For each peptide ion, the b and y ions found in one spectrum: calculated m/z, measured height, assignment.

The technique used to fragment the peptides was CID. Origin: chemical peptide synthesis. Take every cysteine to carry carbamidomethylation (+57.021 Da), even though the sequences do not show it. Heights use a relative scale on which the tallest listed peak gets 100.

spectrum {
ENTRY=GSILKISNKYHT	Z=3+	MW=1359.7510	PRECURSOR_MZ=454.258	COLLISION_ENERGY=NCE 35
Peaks
{145.061, 5.0} b2+
{257.124, 3.0} y2+
{258.145, 6.0} b3+
{274.645, 1.0} y4++
{331.666, 3.0} y5++
{350.224, 2.0} b7++
{371.229, 4.0} b4+
{375.182, 6.0} y6++
{431.725, 8.0} y7++
{495.772, 26.0} y8++
{499.324, 1.0} b5+
{548.283, 3.0} y4+
{552.824, 100.0} b10++
{608.856, 66.0} y10++
{612.408, 17.0} b6+
{621.354, 41.0} b11++
{652.372, 2.0} y11++
{662.326, 3.0} y5+
{699.440, 2.0} b7+
{749.358, 6.0} y6+
{862.442, 6.0} y7+
}

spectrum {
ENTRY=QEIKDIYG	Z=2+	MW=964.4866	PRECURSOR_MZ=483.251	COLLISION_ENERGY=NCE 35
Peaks
{239.103, 100.0} y2+
{258.108, 12.1} b2+
{352.187, 9.1} y3+
{354.700, 24.2} y6++
{371.193, 6.1} b3+
{445.735, 90.9} b7++
{467.214, 15.1} y4+
{595.309, 48.5} y5+
{708.393, 33.3} y6+
{727.398, 27.3} b6+
}

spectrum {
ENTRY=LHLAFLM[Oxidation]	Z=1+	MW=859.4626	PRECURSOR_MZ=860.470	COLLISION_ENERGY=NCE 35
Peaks
{251.150, 3.0} b2+
{279.137, 4.0} y2+
{364.234, 12.0} b3+
{426.206, 5.0} y3+
{435.271, 12.0} b4+
{497.243, 5.0} y4+
{582.340, 46.0} b5+
{610.327, 14.0} y5+
{695.424, 100.0} b6+
{747.386, 4.0} y6+
}

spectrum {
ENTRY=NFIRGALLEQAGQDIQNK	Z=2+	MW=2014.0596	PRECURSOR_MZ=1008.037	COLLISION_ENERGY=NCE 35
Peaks
{375.203, 4.3} b3+
{389.214, 8.5} y3+
{502.298, 42.6} y4+
{507.790, 2.1} b9++
{531.304, 21.3} b4+
{588.325, 4.3} b5+
{617.325, 40.4} y5+
{659.362, 25.5} b6+
{699.878, 8.5} b13++
{714.378, 4.3} y13++
{742.889, 6.4} y14++
{745.384, 8.5} y6+
{757.392, 8.5} b14++
{772.446, 31.9} b7+
{802.405, 34.0} y7+
{813.934, 8.5} b15++
{820.939, 12.8} y15++
{873.442, 25.5} y8+
{877.963, 29.8} b16++
{885.531, 76.6} b8+
{934.984, 14.9} b17++
{951.016, 23.4} y17++
{1014.573, 38.3} b9+
{1130.544, 31.9} y10+
{1142.632, 57.5} b10+
{1213.669, 53.2} b11+
{1243.628, 23.4} y11+
{1270.690, 57.5} b12+
{1356.712, 8.5} y12+
{1398.749, 40.4} b13+
{1427.749, 4.3} y13+
{1484.770, 14.9} y14+
{1513.776, 100.0} b14+
{1626.860, 36.2} b15+
{1640.871, 6.4} y15+
{1754.918, 23.4} b16+
{1868.961, 2.1} b17+
}

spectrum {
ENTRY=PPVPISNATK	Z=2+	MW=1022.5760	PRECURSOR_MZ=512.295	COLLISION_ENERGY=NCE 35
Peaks
{147.113, 1.0} y1+
{195.113, 4.0} b2+
{248.160, 5.0} y2+
{294.181, 26.0} b3+
{319.198, 2.0} y3+
{365.708, 28.0} y7++
{391.234, 2.0} b4+
{415.243, 7.0} y8++
{433.241, 3.0} y4+
{463.769, 25.0} y9++
{504.318, 21.0} b5+
{520.273, 3.0} y5+
{591.350, 2.0} b6+
{633.357, 4.0} y6+
{705.393, 4.0} b7+
{730.409, 100.0} y7+
{776.430, 9.0} b8+
{829.478, 12.0} y8+
{877.478, 14.0} b9+
{926.531, 19.0} y9+
}

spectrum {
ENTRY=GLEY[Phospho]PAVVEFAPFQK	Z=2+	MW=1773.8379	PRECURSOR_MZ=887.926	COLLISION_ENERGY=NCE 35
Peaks
{300.155, 1.0} b3+
{422.240, 2.0} y3+
{519.293, 49.0} y4+
{543.185, 31.0} b4+
{590.330, 19.0} y5+
{616.837, 3.0} y11++
{640.238, 4.0} b5+
{711.275, 6.0} b6+
{737.398, 17.0} y6+
{738.352, 15.0} y12++
{802.873, 6.0} y13++
{810.343, 44.0} b7+
{859.415, 8.0} y14++
{866.441, 52.0} y7+
{909.412, 28.0} b8+
{965.509, 61.0} y8+
{1038.454, 11.0} b9+
{1064.578, 11.0} y9+
{1135.615, 3.0} y10+
{1185.523, 19.0} b10+
{1232.667, 100.0} y11+
{1256.560, 48.0} b11+
{1475.697, 5.0} y12+
{1500.681, 2.0} b13+
{1628.740, 4.0} b14+
}

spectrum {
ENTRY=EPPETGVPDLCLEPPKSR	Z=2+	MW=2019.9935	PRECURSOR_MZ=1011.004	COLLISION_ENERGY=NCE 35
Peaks
{487.299, 3.0} y4+
{554.246, 2.0} b5+
{584.352, 71.0} y5+
{607.814, 1.0} y10++
{611.267, 4.0} b6+
{656.340, 5.0} y11++
{710.336, 20.0} b7+
{713.394, 6.0} y6+
{734.385, 2.0} y13++
{784.909, 9.0} y14++
{807.388, 4.0} b8+
{826.478, 9.0} y7+
{849.430, 5.0} y15++
{880.432, 2.0} b16++
{897.956, 22.0} y16++
{922.415, 7.0} b9+
{923.948, 3.0} b17++
{946.483, 100.0} y17++
{986.509, 14.0} y8+
{1035.499, 1.0} b10+
{1099.593, 30.0} y9+
{1195.530, 1.0} b11+
{1214.620, 2.0} y10+
{1308.614, 4.0} b12+
{1311.673, 84.0} y11+
{1410.741, 4.0} y12+
{1437.657, 19.0} b13+
{1467.762, 4.0} y13+
{1568.810, 1.0} y14+
{1631.762, 1.0} b15+
{1697.853, 2.0} y15+
{1794.906, 2.0} y16+
{1846.889, 3.0} b17+
}

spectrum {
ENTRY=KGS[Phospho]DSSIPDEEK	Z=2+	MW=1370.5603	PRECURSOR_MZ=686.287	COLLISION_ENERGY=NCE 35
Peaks
{276.155, 8.0} y2+
{353.122, 3.0} b3+
{405.198, 7.0} y3+
{468.149, 9.0} b4+
{520.225, 4.0} y4+
{555.181, 4.0} b5+
{593.729, 2.0} y10++
{613.235, 3.0} b11++
{617.278, 100.0} y5+
{622.240, 9.0} y11++
{642.213, 6.0} b6+
{730.362, 8.0} y6+
{755.297, 27.0} b7+
{817.394, 8.0} y7+
{852.350, 1.0} b8+
{904.426, 20.0} y8+
{967.377, 10.0} b9+
{1019.453, 11.0} y9+
{1096.419, 8.0} b10+
{1186.451, 2.0} y10+
{1225.462, 5.0} b11+
{1243.473, 3.0} y11+
}

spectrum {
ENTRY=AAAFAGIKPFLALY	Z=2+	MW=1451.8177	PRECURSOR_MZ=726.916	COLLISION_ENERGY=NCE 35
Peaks
{295.165, 18.0} y2+
{361.187, 3.0} b4+
{366.202, 2.0} y3+
{432.224, 8.0} b5+
{479.286, 1.0} y4+
{489.246, 5.0} b6+
{544.319, 10.0} b11++
{546.826, 2.0} y10++
{579.837, 72.0} b12++
{602.330, 43.0} b7+
{620.360, 2.0} y11++
{636.379, 100.0} b13++
{655.879, 1.0} y12++
{691.398, 1.0} y13++
{730.425, 1.0} b8+
{851.503, 18.0} y7+
{964.587, 4.0} y8+
{974.546, 3.0} b10+
{1021.608, 15.0} y9+
{1087.630, 11.0} b11+
{1092.645, 5.0} y10+
{1158.667, 71.0} b12+
{1271.751, 3.0} b13+
}

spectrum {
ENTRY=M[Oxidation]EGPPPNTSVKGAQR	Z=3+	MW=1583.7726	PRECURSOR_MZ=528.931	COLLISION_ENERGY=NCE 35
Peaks
{277.085, 15.0} b2+
{334.107, 12.0} b3+
{373.219, 1.0} y7++
{423.743, 2.0} y8++
{431.236, 4.0} y4+
{480.765, 2.0} y9++
{559.331, 2.0} y5+
{577.779, 12.0} b11++
{626.344, 51.0} y12++
{654.855, 100.0} y13++
{658.399, 2.0} y6+
{719.376, 7.0} y14++
}